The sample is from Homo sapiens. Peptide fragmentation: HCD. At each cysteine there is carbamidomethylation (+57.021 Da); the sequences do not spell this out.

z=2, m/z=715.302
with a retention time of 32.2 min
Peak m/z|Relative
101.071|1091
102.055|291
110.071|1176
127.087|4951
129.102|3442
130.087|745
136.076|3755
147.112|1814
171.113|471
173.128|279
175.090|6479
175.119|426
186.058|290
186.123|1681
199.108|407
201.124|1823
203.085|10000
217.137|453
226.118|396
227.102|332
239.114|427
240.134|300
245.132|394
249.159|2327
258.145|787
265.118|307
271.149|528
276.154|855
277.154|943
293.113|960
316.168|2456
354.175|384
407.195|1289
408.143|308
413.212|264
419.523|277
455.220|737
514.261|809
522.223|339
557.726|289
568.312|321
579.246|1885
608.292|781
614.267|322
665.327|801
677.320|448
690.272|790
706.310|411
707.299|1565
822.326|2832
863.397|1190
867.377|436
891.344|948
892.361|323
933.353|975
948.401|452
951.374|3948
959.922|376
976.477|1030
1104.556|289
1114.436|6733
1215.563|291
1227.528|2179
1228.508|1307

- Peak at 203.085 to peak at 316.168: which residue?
  The match is leucine or isoleucine (L/I): gap 113.083, residue mass 113.084.

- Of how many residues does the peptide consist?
  Residue count: 12.

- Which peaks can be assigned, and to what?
  147.112 is y1 | 276.154 is y2 | 407.195 is y3 | 522.223 is y4 | 579.246 is y5 | 707.299 is y6 | 822.326 is y7 | 951.374 is y8 | 1114.436 is y9 | 557.726 is y9(2+) | 1227.528 is y10 | 614.267 is y10(2+) | 203.085 is b2 | 316.168 is b3 | 129.102 is y1-18 | 130.087 is y1-17 | 258.145 is y2-18 | 690.272 is y6-17 | 933.353 is y8-18 | 891.344 is b8-17 | 175.090 is a2 | 217.137 is int. MI-28 | 245.132 is int. MI | 249.159 is int. IY-28 | 265.118 is int. YE-28 | 277.154 is int. IY | 293.113 is int. YE | 408.143 is int. YED | 101.071 is Q immonium | 102.055 is E immonium | 136.076 is Y immonium

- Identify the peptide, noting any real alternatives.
  AMIYEDQGDMEK
ID confidence: confident, 99%

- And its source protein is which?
  General transcription factor 3C polypeptide 3 (GTF3C3, Q9Y5Q9), residues 190 to 201.